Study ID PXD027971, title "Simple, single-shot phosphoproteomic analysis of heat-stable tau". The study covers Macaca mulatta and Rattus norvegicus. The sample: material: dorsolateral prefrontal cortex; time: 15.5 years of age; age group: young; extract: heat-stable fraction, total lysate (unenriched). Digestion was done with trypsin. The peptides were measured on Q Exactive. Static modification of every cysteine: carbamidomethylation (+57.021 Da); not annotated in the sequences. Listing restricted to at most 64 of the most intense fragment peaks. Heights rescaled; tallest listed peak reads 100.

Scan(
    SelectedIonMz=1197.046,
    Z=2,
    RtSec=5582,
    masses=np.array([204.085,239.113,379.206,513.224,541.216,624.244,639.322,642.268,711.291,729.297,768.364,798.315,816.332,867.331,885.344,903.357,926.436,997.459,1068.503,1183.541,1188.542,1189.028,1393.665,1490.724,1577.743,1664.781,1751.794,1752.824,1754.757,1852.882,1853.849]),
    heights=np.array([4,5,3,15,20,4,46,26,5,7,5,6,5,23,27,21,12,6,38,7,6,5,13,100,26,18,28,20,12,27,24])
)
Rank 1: TAACHTSSSPPIDAASAEPYGFR - near certain, 99%
Modifications: only the fixed ones; Calculated monoisotopic mass: 2392.0754 Da; Cleavages seen: 13 of 22; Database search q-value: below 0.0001; Observed mass: 2392.077 Da
Fragment ions: 239.113 [HT internal] | 379.206 [y3] | 513.224 [a5] | 541.216 [b5] | 624.244 [b6-18] | 639.322 [y5] | 642.268 [b6] | 711.291 [b7-18] | 729.297 [b7] | 768.364 [y6] | 798.315 [b8-18] | 816.332 [b8] | 885.344 [b9-18] | 903.357 [b9] | 926.436 [y8] | 997.459 [y9] | 1068.503 [y10] | 1183.541 [y11] | 1188.542 [prec-17^2] | 1393.665 [y13] | 1490.724 [y14] | 1577.743 [y15] | 1664.781 [y16] | 1751.794 [y17] | 1754.757 [b18] | 1852.882 [y18]